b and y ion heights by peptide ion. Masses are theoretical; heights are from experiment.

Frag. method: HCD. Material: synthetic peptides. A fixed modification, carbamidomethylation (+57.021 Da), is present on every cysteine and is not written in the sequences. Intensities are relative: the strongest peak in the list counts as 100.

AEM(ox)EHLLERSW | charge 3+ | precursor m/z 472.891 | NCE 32
201.087 23 b2+
205.097 9 y1+
292.129 6 y2+
307.616 2 b5++
348.122 2 b3+
448.230 17 y3+
470.754 48 y7++
477.165 1 b4+
535.275 13 y8++
563.271 5 b9++
577.273 67 y4+
608.793 68 y9++
614.224 11 b5+
673.314 33 y10++
690.357 100 y5+
727.308 2 b6+
803.441 64 y6+
940.500 22 y7+
1069.542 10 y8+

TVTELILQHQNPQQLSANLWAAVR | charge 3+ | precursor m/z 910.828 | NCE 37
175.119 43 y1+
201.123 64 b2+
274.187 10 y2+
302.171 18 b3+
345.224 18 y3+
358.216 2 y6++
416.262 32 y4+
431.214 27 b4+
544.298 25 b5+
602.341 44 y5+
657.382 13 b6+
715.425 18 y6+
727.399 3 y13++
751.902 1 b13++
770.466 4 b7+
784.421 1 y14++
815.931 2 b14++
829.468 33 y7+
898.524 2 b8+
900.505 39 y8+
916.979 5 y16++
987.537 100 y9+
1035.583 6 b9+
1037.551 2 y18++
1094.093 2 y19++
1100.621 61 y10+
1150.635 1 y20++
1163.642 9 b10+
1228.680 43 y11+
1265.680 2 y22++
1277.685 14 b11+
1278.682 9 b23++
1356.738 5 y12+
1453.791 39 y13+
1502.796 2 b13+
1567.834 13 y14+
1695.893 7 y15+
1832.951 2 y16+

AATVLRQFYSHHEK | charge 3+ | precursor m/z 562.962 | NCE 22
143.081 23 b2+
147.113 5 y1+
244.129 8 b3+
276.155 3 y2+
319.156 2 y5++
343.198 2 b4+
400.688 2 y6++
413.214 4 y3+
444.259 3 b8++
474.222 2 y7++
525.790 2 b9++
550.273 4 y4+
612.383 2 b6+
616.302 9 y9++
672.844 32 y10++
706.365 3 b12++
722.378 29 y11++
740.441 2 b7+
770.886 8 b13++
772.902 100 y12++
800.369 8 y6+
808.421 12 y13++
887.510 4 b8+
947.437 2 y7+

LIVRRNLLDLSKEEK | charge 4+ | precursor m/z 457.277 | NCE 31
147.113 20 y1+
227.175 2 b2+
267.150 2 y4++
276.155 7 y2+
310.666 5 y5++
319.727 1 b5++
365.233 2 b9+++
367.208 18 y6++
376.748 2 b6++
405.198 7 y3+
433.290 4 b7++
489.832 2 b8++
517.651 8 b13+++
533.293 8 y4+
547.346 100 b9++
560.665 6 b14+++
571.672 2 y14+++
603.888 10 b10++
620.325 10 y5+
647.404 12 b11++
711.451 4 b12++

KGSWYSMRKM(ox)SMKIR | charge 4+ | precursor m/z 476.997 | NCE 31
137.081 3 b3++
175.119 23 y1+
186.124 4 b2+
208.653 1 y3++
273.156 3 b3+
274.173 3 y4++
288.203 23 y2+
317.689 4 y5++
391.207 3 y6++
399.552 3 y9+++
416.298 40 y3+
428.563 8 y10+++
455.254 3 y7++
459.235 14 b4+
482.917 11 y11+++
498.740 3 b8++
533.305 8 y8++
539.928 8 b13+++
544.944 19 y12+++
562.787 5 b9++
573.955 23 y13+++
592.962 77 y14+++
598.825 23 y9++
622.298 4 b5+
634.370 14 y5+
642.341 100 y10++
723.873 79 y11++
816.912 15 y12++
909.501 1 y7+
996.472 3 b8+

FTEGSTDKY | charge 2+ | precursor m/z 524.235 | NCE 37
182.081 100 y1+
249.123 23 b2+
310.176 46 y2+
425.203 22 y3+
526.251 13 y4+
613.283 12 y5+
670.304 39 y6+
799.347 33 y7+
900.395 24 y8+

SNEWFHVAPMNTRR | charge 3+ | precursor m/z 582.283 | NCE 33
175.119 57 y1+
202.082 47 b2+
331.125 28 b3+
387.706 16 y6++
423.224 33 y7++
472.758 37 y8++
517.204 3 b4+
541.288 83 y9++
614.822 100 y10++
664.273 3 b5+
677.351 4 y5+
707.862 52 y11++
772.383 38 y12++
774.404 11 y6+
829.404 14 y13++
845.441 12 y7+
944.509 4 y8+

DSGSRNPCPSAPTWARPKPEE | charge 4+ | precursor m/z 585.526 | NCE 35
148.060 22 y1+
203.066 47 b2+
260.088 3 b3+
276.152 4 y7+++
277.103 3 y2+
300.155 2 y5++
309.136 9 b6++
347.120 2 b4+
357.662 30 b7++
374.156 58 y3+
404.212 2 y10+++
437.677 7 b8++
486.204 2 b9++
489.253 20 y13+++
503.221 11 b5+
506.764 6 y8++
542.596 1 y14+++
557.288 6 y9++
574.947 2 y15+++
605.814 81 y10++
617.264 69 b6+
641.333 33 y11++
664.995 2 y17+++
684.849 19 y12++
694.006 4 y18+++
713.013 15 y19+++
731.348 5 b20+++
733.375 100 y13++
755.405 7 y6+
813.391 3 y14++
826.442 13 y7+
874.347 6 b8+
1012.521 10 y8+
1113.569 7 y9+
1210.621 18 y10+
1281.659 1 y11+

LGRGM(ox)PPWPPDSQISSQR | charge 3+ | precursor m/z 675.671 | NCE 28
175.119 1 y1+
314.665 6 b6++
363.192 9 b7++
456.231 14 b8++
477.242 4 y4+
504.758 12 b9++
509.252 4 y9++
531.271 9 b5+
557.778 100 y10++
590.326 3 y5+
628.324 2 b6+
654.314 1 b12++
718.384 2 y6+
747.870 4 y13++
805.416 5 y7+
911.456 37 b8+
920.443 3 y8+
1017.496 25 y9+
1114.549 23 y10+

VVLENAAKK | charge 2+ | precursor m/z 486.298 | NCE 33
147.113 7 y1+
199.144 37 b2+
275.208 11 y2+
312.228 3 b3+
346.245 7 y3+
387.229 15 y7++
417.282 6 y4+
436.764 11 y8++
531.325 19 y5+
660.367 30 y6+
773.452 100 y7+
872.520 16 y8+

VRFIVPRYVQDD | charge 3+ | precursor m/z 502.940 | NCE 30
134.045 39 y1+
249.072 35 y2+
256.177 4 b2+
377.130 2 y3+
403.245 6 b3+
434.779 14 b7++
516.329 55 b4+
565.845 42 b9++
615.398 13 b5+
629.875 100 b10++
687.388 76 b11++
892.416 10 y7+

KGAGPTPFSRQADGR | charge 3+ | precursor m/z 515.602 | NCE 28
175.119 3 y1+
232.140 52 y2+
512.283 3 b6+
517.262 6 y9++
616.313 15 y11++
644.823 21 y12++
657.333 61 b13++
680.342 24 y13++
708.853 100 y14++